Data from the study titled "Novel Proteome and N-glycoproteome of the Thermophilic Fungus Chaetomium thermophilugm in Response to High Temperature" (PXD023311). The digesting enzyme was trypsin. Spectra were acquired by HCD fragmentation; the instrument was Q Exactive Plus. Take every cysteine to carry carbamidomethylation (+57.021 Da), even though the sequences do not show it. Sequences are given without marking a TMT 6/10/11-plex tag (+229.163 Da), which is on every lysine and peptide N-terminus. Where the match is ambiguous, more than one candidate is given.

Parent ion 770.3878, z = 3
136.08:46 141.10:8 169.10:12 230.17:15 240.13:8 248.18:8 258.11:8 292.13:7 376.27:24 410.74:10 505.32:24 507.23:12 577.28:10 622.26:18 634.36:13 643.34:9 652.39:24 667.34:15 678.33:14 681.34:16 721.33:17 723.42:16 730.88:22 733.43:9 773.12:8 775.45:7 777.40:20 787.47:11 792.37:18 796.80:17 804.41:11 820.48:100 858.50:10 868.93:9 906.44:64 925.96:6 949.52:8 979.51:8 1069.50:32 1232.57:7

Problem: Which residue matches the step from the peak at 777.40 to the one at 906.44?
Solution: A difference of 129.04 is observed; it matches glutamate (E), residue mass 129.04.

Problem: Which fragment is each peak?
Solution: {"y1": 376.27, "y2": 505.32, "y3": 652.39, "y4": 723.42, "y5": 820.48, "y5(2+)": 410.74, "y6": 949.52, "b3": 577.28, "b4": 678.33, "b5": 777.40, "b6": 906.44, "b7": 1069.50, "b8": 1232.57, "int PA-CO": 141.10, "int PA": 169.10, "int QE": 258.11, "int YQ": 292.13, "imm(Y)": 136.08, "intact tag": 230.17}

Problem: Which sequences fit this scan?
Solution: MTDTVEYYQEPAFEK
Confidence in the match: strong

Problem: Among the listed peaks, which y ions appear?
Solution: y1, y2, y3, y4, y5 and y6.

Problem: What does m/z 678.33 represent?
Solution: At m/z 678.33: b4, corresponding to the first 4 residues (MTDT), charge 1+.